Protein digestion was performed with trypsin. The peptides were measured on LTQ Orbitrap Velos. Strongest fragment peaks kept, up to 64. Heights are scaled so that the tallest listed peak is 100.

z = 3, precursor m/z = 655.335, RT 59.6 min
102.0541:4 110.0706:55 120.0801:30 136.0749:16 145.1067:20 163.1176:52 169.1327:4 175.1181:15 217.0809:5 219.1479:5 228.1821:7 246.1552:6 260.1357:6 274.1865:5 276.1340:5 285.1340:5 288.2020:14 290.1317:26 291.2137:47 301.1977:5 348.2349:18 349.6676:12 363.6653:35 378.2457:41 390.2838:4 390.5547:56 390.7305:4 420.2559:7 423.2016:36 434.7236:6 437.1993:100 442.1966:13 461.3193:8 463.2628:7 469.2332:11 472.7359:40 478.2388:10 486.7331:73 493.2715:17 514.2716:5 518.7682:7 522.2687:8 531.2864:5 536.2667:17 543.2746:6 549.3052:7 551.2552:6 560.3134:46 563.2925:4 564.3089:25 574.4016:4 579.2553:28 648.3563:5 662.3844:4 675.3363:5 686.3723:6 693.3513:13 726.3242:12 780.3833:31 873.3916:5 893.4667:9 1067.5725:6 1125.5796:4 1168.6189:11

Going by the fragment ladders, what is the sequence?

The precursor's neutral mass is 1962.983 Da, given m/z 655.335 and charge 3+.

The y-ion series, read from the C-terminus, with a start of 19.018 (water plus a proton):
y1 291.2137: +272.1959 = K(+144.10)
y2 378.2457: +87.0320 = S
y3 493.2715: +115.0258 = D
y4 564.3089: +71.0374 = A
y5 693.3513: +129.0424 = E
y6 780.3833: +87.0320 = S
y7 893.4667: +113.0834 = L/I
Spacing between the final y ion and MH+: 1070.52 = an unresolved gap

The b-ion series, read from the N-terminus, with a start of 1.007 (one proton):
b2 442.1966: +441.1893 = a mass that would fit C(+57.02) + H, after taking off the terminal +144.10
b3 579.2553: +137.0587 = H
b4 726.3242: +147.0689 = F
b5 873.3916: +147.0674 = F

From b 873.3916, y 893.4667 and the neutral mass: 198.14 = possibly V + V

That gives <441.1893>HFF<198.14>LSEADSK[+144.1021]; these steps do not settle the rest. L is written for L/I.

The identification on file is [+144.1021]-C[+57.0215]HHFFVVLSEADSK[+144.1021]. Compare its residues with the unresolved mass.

[+144.1021]-C[+57.0215]H weighs 441.192, for the gap of 441.1893.
VV weighs 198.137, for the gap of 198.14.
The peptide's calculated mass is 1962.987 Da.

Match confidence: high, 99%
Ions assigned:
imm(E)	102.0541
imm(H)	110.0706
imm(F)	120.0801
whole tag	145.1067
int. SE	217.0809
y1-NH3	274.1865
int. HF	285.1340
b3++	290.1317
y1	291.2137
b4++	363.6653
y2	378.2457
b5++	437.1993
b2	442.1966
b6++	486.7331
y3	493.2715
b7++	536.2667
a3	551.2552
y4	564.3089
b3	579.2553
y5-H2O	675.3363
y5	693.3513
b4	726.3242
y6	780.3833
b5	873.3916
y7	893.4667